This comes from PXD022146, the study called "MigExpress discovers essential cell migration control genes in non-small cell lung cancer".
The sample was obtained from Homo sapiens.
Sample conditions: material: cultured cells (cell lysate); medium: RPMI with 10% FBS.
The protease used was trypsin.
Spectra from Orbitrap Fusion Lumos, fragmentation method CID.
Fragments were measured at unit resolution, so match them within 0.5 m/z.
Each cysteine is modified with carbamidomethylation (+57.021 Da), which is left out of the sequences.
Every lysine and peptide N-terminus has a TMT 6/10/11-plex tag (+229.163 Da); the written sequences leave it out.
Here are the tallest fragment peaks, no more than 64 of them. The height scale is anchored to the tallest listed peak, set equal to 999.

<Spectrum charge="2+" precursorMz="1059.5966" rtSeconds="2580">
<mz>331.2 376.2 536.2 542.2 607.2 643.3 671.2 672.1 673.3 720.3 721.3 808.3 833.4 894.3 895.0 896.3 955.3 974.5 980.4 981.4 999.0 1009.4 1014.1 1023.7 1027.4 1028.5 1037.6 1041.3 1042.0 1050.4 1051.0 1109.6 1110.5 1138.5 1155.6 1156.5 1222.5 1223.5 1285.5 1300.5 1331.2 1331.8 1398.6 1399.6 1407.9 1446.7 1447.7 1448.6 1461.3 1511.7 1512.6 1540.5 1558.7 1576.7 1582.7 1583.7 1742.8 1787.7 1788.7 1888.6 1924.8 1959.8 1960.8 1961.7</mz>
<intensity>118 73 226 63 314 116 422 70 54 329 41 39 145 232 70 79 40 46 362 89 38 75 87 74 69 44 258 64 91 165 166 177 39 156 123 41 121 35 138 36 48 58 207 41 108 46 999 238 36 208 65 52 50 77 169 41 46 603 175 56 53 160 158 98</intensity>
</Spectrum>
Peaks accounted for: y10 1447.7; y13 1787.7; b4 671.2; y6 980.4; y4 720.3; y3 607.2; y10 isotope 1448.6; y13 2+ 894.3; y2 536.2; b11 1511.7; b10 1398.6; y7 1109.6; y13 isotope 1788.7; b12 1582.7; p-H2O 2+ 1050.4; b8 1138.5; y5 833.4; b9 1285.5; y8 1222.5; b1 331.2; a4 643.3; y6 isotope 981.4; b6 896.3; y11 1576.7; b7 1009.4; y1 376.2; b4 isotope 672.1; b11 isotope 1512.6; b3 542.2; y11-H2O 1558.7; b13 1742.8; b12 isotope 1583.7; b10 isotope 1399.6; y4 isotope 721.3; y8 isotope 1223.5
Candidate sequences:
1) TPNEPQLEFILACK	0.99
Modifications: only the fixed ones | Molecular formula: C90[13C]8H158N20[15N]2O27S | Monoisotopic mass: 2117.1597 Da | Share of listed intensity explained: 74% | Backbone bonds with an ion: 11 of 13 | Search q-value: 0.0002 | Source protein: Inositol polyphosphate 4-phosphatase type II (INPP4B, O15327) | Position in protein: 35-48 | Species: Homo sapiens | Neutral mass: 2117.179 Da